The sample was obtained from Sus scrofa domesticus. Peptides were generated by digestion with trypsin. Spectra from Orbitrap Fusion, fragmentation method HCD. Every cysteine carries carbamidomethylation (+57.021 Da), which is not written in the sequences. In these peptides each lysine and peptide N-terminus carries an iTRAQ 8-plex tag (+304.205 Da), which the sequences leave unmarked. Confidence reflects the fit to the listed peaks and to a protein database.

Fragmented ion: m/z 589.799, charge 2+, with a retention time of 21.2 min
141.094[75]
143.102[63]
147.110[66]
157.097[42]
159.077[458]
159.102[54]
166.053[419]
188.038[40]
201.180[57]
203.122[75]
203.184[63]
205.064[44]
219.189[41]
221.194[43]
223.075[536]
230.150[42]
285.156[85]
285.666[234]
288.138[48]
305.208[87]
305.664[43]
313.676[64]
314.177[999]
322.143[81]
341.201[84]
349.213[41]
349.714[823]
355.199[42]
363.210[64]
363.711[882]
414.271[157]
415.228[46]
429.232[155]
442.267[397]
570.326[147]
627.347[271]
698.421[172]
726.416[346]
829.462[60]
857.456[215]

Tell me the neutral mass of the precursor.
1177.583 Da, obtained as 2 × (m/z − 1.00728).

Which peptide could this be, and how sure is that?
{"HQGVMVGM(ox)": "99%"}

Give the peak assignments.
internal-GV 157.097; y2-CH4SO 159.077; y1 166.053; y2-H2O 205.064; y2 223.075; internal-QGV 285.156; internal-GVM 288.138; cleaved tag 305.208; y3 322.143; b4-NH3++ 355.199; b4++ 363.711; a1 414.271; b5++ 429.232; b1 442.267; b2 570.326; b3 627.347; a4 698.421; b4 726.416; a5 829.462; b5 857.456

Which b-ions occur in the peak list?
b1, b2, b3, b4 and b5.